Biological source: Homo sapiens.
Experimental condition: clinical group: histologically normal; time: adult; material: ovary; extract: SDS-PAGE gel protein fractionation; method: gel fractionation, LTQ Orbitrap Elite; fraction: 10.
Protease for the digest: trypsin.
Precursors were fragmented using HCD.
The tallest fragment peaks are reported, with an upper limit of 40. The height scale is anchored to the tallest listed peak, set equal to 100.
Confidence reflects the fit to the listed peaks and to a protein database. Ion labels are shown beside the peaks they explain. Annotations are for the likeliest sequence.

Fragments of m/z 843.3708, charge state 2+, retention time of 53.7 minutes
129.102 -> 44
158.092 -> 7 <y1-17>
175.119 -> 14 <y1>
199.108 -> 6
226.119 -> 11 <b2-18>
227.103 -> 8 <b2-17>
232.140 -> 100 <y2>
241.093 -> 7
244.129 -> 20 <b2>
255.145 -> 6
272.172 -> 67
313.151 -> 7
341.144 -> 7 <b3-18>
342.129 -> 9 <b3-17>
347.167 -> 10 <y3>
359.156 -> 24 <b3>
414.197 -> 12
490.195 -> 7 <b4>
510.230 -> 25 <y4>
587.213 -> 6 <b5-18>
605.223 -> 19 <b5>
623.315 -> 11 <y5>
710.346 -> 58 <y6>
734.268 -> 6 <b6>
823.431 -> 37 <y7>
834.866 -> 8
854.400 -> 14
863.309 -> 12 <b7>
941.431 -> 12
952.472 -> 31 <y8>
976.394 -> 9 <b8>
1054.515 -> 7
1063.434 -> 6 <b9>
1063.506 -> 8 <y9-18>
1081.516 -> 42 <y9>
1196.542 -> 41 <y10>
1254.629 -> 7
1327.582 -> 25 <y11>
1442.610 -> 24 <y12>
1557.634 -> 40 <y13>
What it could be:
1. KDDMDEEISIYDGR [confident, 99%]
Modifications: none
Calculated mass: 1684.7250 Da
Intensity explained: 76%
Source protein: Calmegin (CLGN, O14967)
Protein positions: 81-94
Protein's organism: Homo sapiens
Observed mass: 1684.727 Da